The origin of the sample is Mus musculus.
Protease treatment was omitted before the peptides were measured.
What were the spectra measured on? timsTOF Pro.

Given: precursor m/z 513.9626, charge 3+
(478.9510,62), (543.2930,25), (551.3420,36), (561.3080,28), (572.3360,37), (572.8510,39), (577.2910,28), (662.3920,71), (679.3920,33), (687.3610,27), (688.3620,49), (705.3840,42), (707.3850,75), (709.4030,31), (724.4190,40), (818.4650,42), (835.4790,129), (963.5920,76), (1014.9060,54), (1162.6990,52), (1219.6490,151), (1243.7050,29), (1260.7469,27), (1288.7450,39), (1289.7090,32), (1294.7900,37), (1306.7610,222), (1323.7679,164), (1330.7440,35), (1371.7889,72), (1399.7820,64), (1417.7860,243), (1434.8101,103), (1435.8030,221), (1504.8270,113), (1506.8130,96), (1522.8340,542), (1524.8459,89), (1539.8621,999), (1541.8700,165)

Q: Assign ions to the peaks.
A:
y6	577.29
y7 +K	705.38
b5	707.39
b6 +K	835.48
b7 +K	963.59
b9 +KA	1162.70
b11 +GS	1306.76
b12 +Q	1434.81
y7-H2O	687.36
y7-NH3	688.36
y11-NH3	1219.65
b6-NH3	818.47
b9-H2O++	572.85
b11-H2O	1288.75
b11-NH3	1289.71
b12-NH3	1417.79
b12-NH3++	709.40
a5	679.39
prec	1539.86

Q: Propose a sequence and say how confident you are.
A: FRKFQKKKAGSQS
Confidence: 0.99
Also possible: none in contention

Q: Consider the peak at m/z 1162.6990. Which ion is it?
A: The signal at m/z 1162.6990 is annotated b9: the first 9 residues (FRKFQKKKA), charge 1+.

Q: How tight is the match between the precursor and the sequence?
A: The computed m/z is 513.9633; the error is therefore -1.4 ppm.

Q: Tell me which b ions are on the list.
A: b5, b6, b7, b9, b11 and b12.

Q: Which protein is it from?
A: Calmodulin regulator protein PCP4 (Pcp4, P63054), residues 50 to 62 (shared; other genes: 1).